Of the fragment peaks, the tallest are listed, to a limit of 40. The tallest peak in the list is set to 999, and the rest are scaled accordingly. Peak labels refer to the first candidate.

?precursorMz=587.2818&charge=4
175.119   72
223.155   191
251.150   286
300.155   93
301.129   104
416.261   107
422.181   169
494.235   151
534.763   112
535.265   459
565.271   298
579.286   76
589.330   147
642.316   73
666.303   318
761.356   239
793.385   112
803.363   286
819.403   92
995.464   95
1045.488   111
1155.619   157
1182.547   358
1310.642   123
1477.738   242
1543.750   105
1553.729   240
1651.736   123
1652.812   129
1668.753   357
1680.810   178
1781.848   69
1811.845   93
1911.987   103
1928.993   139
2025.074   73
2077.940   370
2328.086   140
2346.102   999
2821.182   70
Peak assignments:
- 175.12: y1 +R
- 422.18: y3 +SC(cam)
- 535.27: y4 +L
- 666.30: y5 +M
- 803.36: y6 +H
- 1045.49: y8 +LE
- 1182.55: y9 +H
- 1310.64: y10 +K
- 1553.73: y12 +NE
- 1668.75: y13 +D
- 1781.85: y14 +I
- 251.15: b2 +HL
- 494.24: b4 +QD
- 565.27: b5 +A
- 793.39: b7 +ID
- 1543.75: b13
- 1680.81: b14 +H
- 1811.85: b15 +M
- 642.32: b16+++ +L
- 1651.74: y13-NH3
- 2077.94: y17-H2O
- 223.16: a2
- 1652.81: a14
- 2346.10: p
- 300.16: internal-DAI
Suggested sequence: HLQDAIDNEKHLEHMLSC(cam)R
Confidence in the match: almost certain
Alternatives: n/a
PTMs: carbamidomethylation on C18 | Chemical formula: C97H156N32O32S2 | Calculated mass: 2345.1005 Da | Backbone bonds with an ion: 13 of 18 | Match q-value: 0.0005 | From protein: ATP synthase subunit b (NEMVEDRAFT_v1g203782, A7RXX3) | Position in protein: 137-155 | Protein's organism: Nematostella vectensis

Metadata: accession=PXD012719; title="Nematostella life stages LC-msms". The material is from Nematostella vectensis. Protein cleavage by trypsin. The mass spectrometer was Q Exactive. Processing: isotope clusters collapsed and converted to charge 1; other peaks left as measured.